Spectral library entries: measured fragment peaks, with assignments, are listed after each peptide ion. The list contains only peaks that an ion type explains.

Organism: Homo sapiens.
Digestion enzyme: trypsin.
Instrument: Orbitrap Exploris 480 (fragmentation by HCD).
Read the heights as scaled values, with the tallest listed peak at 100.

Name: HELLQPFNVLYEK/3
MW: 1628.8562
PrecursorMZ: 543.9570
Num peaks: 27
110.071 53 imm(H)
120.080 32 imm(F)
129.102 36 y1-18
130.086 17 y1-17
136.075 18 imm(Y)
147.112 36 y1
186.123 15 int(NV-28)
214.118 18 int(NV)
258.144 17 y2-18
267.108 65 b2
276.156 18 y2
277.154 12 int(LY)
311.170 15 b5^2
327.202 17 int(NVL)
359.170 32 int(PFN)
362.182 42 b3-18
380.192 88 b3
439.218 46 y3
465.280 14 a4
493.276 100 b4
552.301 35 y4
604.309 12 b5-17
621.334 80 b5
651.367 13 y5
765.412 44 y6
912.481 23 y7
1009.538 24 y8
How sure: 99%

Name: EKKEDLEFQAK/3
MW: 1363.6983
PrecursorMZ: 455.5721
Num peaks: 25
120.080 60 imm(F)
129.102 100 y1-18
130.086 27 y1-17
147.112 37 y1
201.123 9 y2-17
218.150 44 y2
240.134 19 b2-18
276.133 25 int(FQ)
306.652 34 b5-18^2
328.197 16 y3-18
329.181 27 y3-17
346.207 13 y3
347.169 10 int(FQA)
363.194 10 b6-18^2
368.227 7 b3-18
373.173 8 int(KED)
449.567 10 precursor-18^3
493.275 68 y4
497.271 19 b4-18
604.308 24 y5-18
612.296 37 b5-18
622.318 53 y5
725.382 13 b6-18
735.401 10 y6
854.416 12 b7-18
How sure: 99%